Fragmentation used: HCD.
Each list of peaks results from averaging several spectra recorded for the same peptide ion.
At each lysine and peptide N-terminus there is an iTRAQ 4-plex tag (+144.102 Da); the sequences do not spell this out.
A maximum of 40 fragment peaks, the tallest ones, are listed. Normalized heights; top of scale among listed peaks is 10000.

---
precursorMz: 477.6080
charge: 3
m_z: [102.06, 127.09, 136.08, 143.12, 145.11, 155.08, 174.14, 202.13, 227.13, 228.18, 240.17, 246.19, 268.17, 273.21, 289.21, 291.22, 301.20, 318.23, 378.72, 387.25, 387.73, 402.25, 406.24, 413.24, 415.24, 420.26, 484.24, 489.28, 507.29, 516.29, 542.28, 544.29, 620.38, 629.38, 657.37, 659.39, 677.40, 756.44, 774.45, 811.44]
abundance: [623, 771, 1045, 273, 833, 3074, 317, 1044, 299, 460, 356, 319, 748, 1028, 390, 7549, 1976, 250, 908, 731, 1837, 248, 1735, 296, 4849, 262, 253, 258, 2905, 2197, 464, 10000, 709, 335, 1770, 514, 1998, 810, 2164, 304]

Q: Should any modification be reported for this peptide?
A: Nope.

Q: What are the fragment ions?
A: y1 +K at 291.22 | y2 +D at 406.24 | y3 +T at 507.29 | y4 +L at 620.38 | y5 +G at 677.40 | y6 +P at 774.45 | y6²⁺ at 387.73 | b1 +G at 202.13 | b2 +V at 301.20 | b3 +N at 415.24 | b4 +E at 544.29 | b5 +I at 657.37 | b7 +PG at 811.44 | y3-H2O at 489.28 | y5-H2O at 659.39 | y6-H2O at 756.44 | y6-H2O²⁺ at 378.72 | a1 at 174.14 | a2 at 273.21 | a3 at 387.25 | a4 at 516.29 | a5 at 629.38 | int(PG-CO) at 127.09 | int(PG) at 155.08 | int(IPG) at 268.17 | int(PGLTD) at 484.24 | imm(E) at 102.06 | tag ion at 145.11

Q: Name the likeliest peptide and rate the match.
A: GVNEIPGLTDK
Estimated probability: 0.99

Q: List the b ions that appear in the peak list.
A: b1, b2, b3, b4, b5 and b7.

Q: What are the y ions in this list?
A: y1, y2, y3, y4, y5 and y6.